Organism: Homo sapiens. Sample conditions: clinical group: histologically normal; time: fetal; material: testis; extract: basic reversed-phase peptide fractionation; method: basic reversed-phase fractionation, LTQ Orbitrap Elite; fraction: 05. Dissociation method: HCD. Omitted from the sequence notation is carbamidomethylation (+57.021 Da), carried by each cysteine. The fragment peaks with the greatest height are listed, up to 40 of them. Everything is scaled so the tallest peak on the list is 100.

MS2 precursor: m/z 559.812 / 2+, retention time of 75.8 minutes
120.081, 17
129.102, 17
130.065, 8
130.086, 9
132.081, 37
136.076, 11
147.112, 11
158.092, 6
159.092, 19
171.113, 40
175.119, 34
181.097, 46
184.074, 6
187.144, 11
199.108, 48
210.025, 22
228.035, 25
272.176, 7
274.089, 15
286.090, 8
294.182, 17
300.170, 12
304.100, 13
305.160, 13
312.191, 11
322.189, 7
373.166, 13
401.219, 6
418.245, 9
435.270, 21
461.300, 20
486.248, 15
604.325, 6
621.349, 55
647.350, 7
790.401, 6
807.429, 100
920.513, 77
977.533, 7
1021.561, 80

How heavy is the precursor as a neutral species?
The m/z less the proton mass (1.00728), all multiplied by 2, is 1117.609 Da.

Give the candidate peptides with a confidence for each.
* PTIWWLFR [high]

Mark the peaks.
120.081 -> immonium F | 158.092 -> y1-NH3 | 159.092 -> immonium W | 171.113 -> a2 | 175.119 -> y1 | 181.097 -> b2-H2O | 199.108 -> b2 | 272.176 -> internal IW-CO | 294.182 -> b3-H2O | 300.170 -> internal IW | 305.160 -> y2-NH3 | 312.191 -> b3 | 322.189 -> y2 | 373.166 -> internal WW | 401.219 -> internal TIW | 418.245 -> y3-NH3 | 435.270 -> y3 | 486.248 -> internal IWW | 604.325 -> y4-NH3 | 621.349 -> y4 | 790.401 -> y5-NH3 | 807.429 -> y5 | 920.513 -> y6 | 1021.561 -> y7

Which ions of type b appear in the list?
b2 and b3.